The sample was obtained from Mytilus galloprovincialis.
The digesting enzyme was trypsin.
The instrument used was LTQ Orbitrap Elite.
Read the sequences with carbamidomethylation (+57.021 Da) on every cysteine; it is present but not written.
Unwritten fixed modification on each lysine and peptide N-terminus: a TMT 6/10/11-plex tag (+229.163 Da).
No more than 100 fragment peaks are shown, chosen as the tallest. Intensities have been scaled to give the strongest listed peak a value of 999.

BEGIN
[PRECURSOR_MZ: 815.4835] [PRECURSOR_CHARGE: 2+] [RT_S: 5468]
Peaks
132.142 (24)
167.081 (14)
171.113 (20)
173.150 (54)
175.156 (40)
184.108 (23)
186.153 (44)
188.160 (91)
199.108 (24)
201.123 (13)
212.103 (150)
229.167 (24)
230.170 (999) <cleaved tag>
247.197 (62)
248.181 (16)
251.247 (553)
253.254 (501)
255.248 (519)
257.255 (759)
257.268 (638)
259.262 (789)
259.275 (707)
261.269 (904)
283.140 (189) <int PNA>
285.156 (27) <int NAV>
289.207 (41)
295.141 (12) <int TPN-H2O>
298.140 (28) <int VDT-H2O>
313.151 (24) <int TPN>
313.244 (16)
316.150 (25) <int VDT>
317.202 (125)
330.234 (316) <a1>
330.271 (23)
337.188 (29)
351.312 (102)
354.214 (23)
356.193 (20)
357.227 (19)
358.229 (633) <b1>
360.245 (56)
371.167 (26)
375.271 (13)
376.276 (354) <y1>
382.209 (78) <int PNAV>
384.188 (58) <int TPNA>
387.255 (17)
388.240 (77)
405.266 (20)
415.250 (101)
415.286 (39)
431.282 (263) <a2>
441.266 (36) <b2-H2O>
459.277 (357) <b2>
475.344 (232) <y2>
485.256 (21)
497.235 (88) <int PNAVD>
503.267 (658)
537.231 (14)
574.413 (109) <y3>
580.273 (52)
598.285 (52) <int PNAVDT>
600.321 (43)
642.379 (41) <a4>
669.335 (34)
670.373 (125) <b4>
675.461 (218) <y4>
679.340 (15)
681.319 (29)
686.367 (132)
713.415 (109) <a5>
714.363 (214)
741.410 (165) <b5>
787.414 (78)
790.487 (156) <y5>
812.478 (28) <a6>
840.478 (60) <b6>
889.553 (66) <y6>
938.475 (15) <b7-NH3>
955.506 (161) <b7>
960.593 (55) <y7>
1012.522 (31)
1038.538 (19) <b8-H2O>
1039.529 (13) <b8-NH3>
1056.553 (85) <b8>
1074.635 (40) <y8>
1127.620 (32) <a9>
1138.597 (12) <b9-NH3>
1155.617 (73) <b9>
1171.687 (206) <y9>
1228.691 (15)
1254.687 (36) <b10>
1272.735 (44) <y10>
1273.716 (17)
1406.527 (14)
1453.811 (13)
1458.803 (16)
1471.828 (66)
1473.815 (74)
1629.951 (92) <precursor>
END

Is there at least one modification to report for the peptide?
Negative.

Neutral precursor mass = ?
Applying (m/z − 1.00728) × 2 yields 1628.952 Da.

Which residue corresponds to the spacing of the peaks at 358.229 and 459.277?
The gap amounts to 101.048; the matching residue is threonine (T) at residue mass 101.048.

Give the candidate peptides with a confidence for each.
QTPNAVDTVVK
Chance of being right: 0.99

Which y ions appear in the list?
y1, y2, y3, y4, y5, y6, y7, y8, y9 and y10.

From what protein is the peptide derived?
Uncharacterized protein (MGAL_10B022346, A0A8B6ETT5), residues 1126 to 1136.

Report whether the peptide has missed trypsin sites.
It has none.